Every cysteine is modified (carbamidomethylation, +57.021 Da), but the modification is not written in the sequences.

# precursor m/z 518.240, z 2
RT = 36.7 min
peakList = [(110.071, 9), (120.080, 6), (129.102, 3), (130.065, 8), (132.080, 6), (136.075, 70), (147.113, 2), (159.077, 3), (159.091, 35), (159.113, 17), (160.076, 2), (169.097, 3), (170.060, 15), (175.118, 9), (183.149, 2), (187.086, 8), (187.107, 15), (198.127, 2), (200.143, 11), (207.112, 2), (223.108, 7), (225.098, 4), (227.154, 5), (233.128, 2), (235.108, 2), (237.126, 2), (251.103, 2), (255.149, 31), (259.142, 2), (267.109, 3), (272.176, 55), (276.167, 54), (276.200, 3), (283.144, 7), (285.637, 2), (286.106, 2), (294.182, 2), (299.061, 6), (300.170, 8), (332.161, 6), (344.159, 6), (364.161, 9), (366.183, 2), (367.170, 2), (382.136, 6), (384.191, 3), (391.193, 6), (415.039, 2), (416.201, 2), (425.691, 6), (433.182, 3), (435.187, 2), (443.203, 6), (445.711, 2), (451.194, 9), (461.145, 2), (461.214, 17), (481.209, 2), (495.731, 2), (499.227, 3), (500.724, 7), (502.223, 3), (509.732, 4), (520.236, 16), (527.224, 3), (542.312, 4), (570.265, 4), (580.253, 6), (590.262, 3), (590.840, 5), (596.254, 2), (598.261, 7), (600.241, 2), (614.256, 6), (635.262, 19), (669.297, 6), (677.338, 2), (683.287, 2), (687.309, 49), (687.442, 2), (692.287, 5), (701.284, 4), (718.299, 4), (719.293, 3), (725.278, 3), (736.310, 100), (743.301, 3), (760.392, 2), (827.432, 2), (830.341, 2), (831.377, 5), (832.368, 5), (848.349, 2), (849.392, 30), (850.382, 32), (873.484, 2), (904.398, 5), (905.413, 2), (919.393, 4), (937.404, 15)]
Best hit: WLTDEDTR, probability 0.99
Formula: C44H66N12O17; Monoisotopic mass: 1034.4669 Da; Backbone bonds with an ion: 7 of 7; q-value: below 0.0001; Protein: Protein OS-9 (OS9, Q13438); Location: 609-616; Observed mass: 1034.465 Da; Order taken from the database: none
Matched peaks: 175.118 y1, 276.167 y2, 391.193 y3, 520.236 y4, 635.262 y5, 736.310 y6, 849.392 y7, 300.170 b2, 259.142 y2-NH3, 502.223 y4-H2O, 718.299 y6-H2O, 831.377 y7-H2O, 832.368 y7-NH3, 272.176 a2, 509.732 parent-NH3++, 159.091 imm(W)

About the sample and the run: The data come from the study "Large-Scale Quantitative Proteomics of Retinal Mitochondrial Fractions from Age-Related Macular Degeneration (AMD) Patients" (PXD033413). The sample was prepared from Homo sapiens. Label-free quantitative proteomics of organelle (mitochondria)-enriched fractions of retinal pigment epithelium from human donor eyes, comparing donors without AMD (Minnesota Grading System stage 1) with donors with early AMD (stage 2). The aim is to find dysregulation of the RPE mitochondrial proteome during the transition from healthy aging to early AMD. The sample: material: retinal pigment epithelium, organelle-enriched fraction; clinical group: early AMD (Minnesota Grading System stage 2). Digestion of the proteins employed trypsin. Instrument: Orbitrap Fusion Lumos.